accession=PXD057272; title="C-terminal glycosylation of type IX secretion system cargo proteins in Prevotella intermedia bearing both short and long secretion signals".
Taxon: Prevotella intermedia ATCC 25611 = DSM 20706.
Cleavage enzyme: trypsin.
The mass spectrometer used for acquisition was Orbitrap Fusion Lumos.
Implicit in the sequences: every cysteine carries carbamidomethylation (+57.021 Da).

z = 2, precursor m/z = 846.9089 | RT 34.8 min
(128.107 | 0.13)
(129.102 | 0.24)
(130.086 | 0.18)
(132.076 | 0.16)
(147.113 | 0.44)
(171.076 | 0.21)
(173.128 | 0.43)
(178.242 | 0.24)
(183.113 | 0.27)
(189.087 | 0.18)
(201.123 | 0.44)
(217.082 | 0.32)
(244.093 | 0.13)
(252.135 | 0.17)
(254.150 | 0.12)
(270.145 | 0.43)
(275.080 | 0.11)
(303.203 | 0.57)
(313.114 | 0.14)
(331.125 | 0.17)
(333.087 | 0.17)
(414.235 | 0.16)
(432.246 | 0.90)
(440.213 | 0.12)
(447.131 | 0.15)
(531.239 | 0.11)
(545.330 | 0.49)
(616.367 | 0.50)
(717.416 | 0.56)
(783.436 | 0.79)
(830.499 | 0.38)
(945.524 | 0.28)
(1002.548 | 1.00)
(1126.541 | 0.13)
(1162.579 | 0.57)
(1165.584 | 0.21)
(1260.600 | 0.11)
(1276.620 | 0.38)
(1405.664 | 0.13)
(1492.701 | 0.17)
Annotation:
m/z 147.113: y1 +K
m/z 303.203: y3 +GV
m/z 432.246: y4 +E
m/z 545.330: y5 +I
m/z 616.367: y6 +A
m/z 717.416: y7 +T
m/z 830.499: y8 +L
m/z 945.524: y9 +D
m/z 1002.548: y10 +G
m/z 1162.579: y11 +C
m/z 1276.620: y12 +N
m/z 1405.664: y13 +E
m/z 1492.701: y14 +S
m/z 201.123: b2 +VT
m/z 531.239: b5 +SEN
m/z 129.102: y1-H2O
m/z 130.086: y1-NH3
m/z 414.235: y4-H2O
m/z 183.113: b2-H2O
m/z 270.145: b3-H2O
m/z 173.128: a2
m/z 171.076: int TS-H2O
m/z 189.087: int TS
m/z 217.082: int SE
m/z 244.093: int EN
m/z 275.080: int NC
m/z 313.114: int SEN-H2O
m/z 331.125: int SEN
m/z 333.087: int CGD
m/z 447.131: int NCGD
Plausible peptides:
1) VTSENCGDLTAIEGVK	secure, 99%
PTMs: only the fixed ones; Molecular formula: C69H117N19O28S; Precursor mass error: -0.2 ppm; Share of listed intensity explained: 82%; Bonds covered: 13 of 15; Residues whose order the peaks leave open: V1-T2, G14-V15